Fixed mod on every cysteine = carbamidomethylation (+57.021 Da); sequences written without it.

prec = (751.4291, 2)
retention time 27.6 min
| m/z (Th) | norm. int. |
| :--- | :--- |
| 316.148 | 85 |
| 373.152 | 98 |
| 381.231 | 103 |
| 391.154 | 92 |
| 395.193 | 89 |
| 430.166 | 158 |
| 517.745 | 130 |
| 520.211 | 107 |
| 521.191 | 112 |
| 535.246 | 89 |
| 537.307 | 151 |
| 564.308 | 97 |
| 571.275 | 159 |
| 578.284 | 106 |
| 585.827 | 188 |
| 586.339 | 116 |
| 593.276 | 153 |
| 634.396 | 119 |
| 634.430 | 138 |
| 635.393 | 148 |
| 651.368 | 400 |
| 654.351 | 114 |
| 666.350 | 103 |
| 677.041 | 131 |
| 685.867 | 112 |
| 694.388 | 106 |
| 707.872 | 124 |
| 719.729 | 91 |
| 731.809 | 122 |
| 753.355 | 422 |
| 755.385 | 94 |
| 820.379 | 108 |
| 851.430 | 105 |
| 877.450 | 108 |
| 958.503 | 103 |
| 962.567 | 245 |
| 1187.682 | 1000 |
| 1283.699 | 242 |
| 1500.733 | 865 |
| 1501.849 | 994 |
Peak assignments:
b4-NH3: 395.193
y9-NH3^2+: 537.307
y10-NH3^2+: 585.827
y5: 634.396
y11^2+: 651.368
b8-NH3: 851.430
y8: 962.567
y10: 1187.682
y11-H2O: 1283.699
precursor: 1501.849
Proposed peptides:
- VTNPQNTLFAIKR, 65%

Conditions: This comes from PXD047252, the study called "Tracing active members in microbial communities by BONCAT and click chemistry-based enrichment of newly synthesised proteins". Species in the dataset: Saccharomyces cerevisiae and Escherichia coli str. K-12 substr. W3110. Ball-mill lysis, acetone or methanol/chloroform protein extraction, click-chemistry biotin tagging, enrichment on amino acid-blocked streptavidin beads with DTT elution, FASP tryptic digestion; nanoLC timsTOF Pro in PASEF mode. Recorded for this sample: extract: newly synthesised protein eluate (amino acid-blocked streptavidin beads). Proteins were digested with trypsin. Spectra were acquired on Bruker Daltonics timsTOF series.